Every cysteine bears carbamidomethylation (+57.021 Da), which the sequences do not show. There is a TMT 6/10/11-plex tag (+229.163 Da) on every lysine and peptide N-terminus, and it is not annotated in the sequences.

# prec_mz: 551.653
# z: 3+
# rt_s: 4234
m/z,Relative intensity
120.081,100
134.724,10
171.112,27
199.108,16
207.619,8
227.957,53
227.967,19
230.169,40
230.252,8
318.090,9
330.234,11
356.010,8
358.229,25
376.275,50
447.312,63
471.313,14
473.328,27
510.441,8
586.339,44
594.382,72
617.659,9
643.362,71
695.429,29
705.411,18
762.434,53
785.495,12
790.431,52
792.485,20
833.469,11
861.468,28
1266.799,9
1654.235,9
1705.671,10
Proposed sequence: QIDGFAPTFAK
Conf.: near certain, 99%
Modified residues: only the fixed ones; Molecular formula: C72[13C]8H123N15[15N]2O20; Theoretical neutral mass: 1651.9339 Da; Backbone bonds with an ion: 10 of 10; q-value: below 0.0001; Observed mass: 1651.937 Da
Fragment matches:
* 376.275 = y1
* 447.312 = y2
* 594.382 = y3
* 695.429 = y4
* 792.485 = y5
* 358.229 = b1
* 471.313 = b2
* 586.339 = b3
* 643.362 = b4
* 790.431 = b5
* 861.468 = b6
* 330.234 = a1
* 762.434 = a5
* 833.469 = a6
* 171.112 = internal PT-28
* 199.108 = internal PT
* 120.081 = Imm-F
* 230.169 = tag ion

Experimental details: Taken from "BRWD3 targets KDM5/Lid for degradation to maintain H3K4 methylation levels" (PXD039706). This one is from Drosophila melanogaster. Conditions of this sample: material: embryos; time: 18-24 h after egg laying; extract: anti-HA immunoprecipitation; mixed conditions: BRWD3-HA IP and Oregon-R control IP, 3 replicates each. Peptides were generated by digestion with trypsin. The peptide ions were fragmented by HCD; the mass spectrometer was Orbitrap Fusion.